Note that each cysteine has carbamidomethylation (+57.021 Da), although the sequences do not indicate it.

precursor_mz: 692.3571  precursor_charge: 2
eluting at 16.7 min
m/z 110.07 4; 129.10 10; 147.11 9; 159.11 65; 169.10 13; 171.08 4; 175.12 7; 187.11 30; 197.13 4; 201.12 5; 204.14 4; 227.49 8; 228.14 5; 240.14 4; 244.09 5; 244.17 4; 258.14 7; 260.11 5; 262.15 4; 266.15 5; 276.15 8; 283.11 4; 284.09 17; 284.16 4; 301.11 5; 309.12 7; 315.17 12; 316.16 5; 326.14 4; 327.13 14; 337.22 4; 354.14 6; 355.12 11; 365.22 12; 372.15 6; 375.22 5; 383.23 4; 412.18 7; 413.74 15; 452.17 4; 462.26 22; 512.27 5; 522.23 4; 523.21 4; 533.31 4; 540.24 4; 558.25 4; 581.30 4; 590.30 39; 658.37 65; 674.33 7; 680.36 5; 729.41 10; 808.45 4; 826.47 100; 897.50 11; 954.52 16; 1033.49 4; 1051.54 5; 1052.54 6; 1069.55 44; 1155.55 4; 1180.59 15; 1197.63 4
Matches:
1) SVQN(deam)GAPAPVSVEK, secure
Formula: C59H98N16O22
Precursor mass error: -3.3 ppm
Cleavages seen: 11 of 13
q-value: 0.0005
Source protein: Collagen alpha-3(VI) chain (COL6A3, E1BB91)
Protein positions: 1014-1027
Order not shown by the fragments: S1-V2, P9-V10
Peak assignments:
ion	m/z
y1	147.11
y2	276.15
y3	375.22
y4	462.26
y6	658.37
y7	729.41
y8	826.47
y8 2+	413.74
y9	897.50
y10	954.52
y11	1069.55
b2	187.11
b3	315.17
b6	558.25
y1-H2O	129.10
y2-H2O	258.14
y8-H2O	808.45
y11-H2O	1051.54
y11-NH3	1052.54
y12-NH3	1180.59
y12-H2O 2+	590.30
b2-H2O	169.10
b4-H2O	412.18
b6-H2O	540.24
a2	159.11
internal PV	197.13
internal APA	240.14
internal QN(deam)	244.09
internal PAP	266.15
internal PVS	284.16
internal QN(deam)G	301.11
internal PAPV	365.22
internal QN(deam)GA	372.15
internal PVSV	383.23
internal PVSVE	512.27

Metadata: The sample is from Bos taurus. Recorded for this sample: strain: Holstein; material: rumen epithelium. The digesting enzyme was trypsin. Mass spectrometer: Q Exactive HF. Fragmentation method: HCD.